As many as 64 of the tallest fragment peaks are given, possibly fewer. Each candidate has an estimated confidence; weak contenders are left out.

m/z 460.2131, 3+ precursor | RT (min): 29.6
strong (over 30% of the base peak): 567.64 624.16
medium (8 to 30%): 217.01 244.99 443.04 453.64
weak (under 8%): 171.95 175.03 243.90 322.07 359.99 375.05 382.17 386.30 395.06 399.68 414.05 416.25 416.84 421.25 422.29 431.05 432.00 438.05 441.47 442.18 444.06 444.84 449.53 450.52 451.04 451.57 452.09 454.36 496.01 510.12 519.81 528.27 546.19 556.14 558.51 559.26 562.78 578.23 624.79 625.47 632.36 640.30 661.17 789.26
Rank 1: DECLISQETANR (confidence 95%)
Chemical formula: C54H91N17O23S
Precursor error: -1.4 ppm
Share of listed intensity explained: 53%
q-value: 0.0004
Protein: THAP domain-containing protein 6 (THAP6, Q8TBB0)
Protein positions: 192-203
Residues whose order the peaks leave open: D1-E2, C3-S6, E8-T9, A10-R12
Fragment assignments: y10++ = 567.64, b2 = 244.99, b6 = 661.17, b7++ = 395.06, b9++ = 510.12, b7-H2O++ = 386.30, a2 = 217.01, b4-H2O or y4-H2O = 443.04

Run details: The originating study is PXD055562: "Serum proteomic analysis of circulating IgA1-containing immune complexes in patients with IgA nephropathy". The sample material stems from Homo sapiens. Recorded for this sample: material: blood serum; extract: polymeric IgA1 fraction. Proteolytic enzyme: trypsin. Tandem mass spectra were obtained on LTQ Orbitrap Velos. Fragment masses are of low resolution, good to about 0.5 m/z.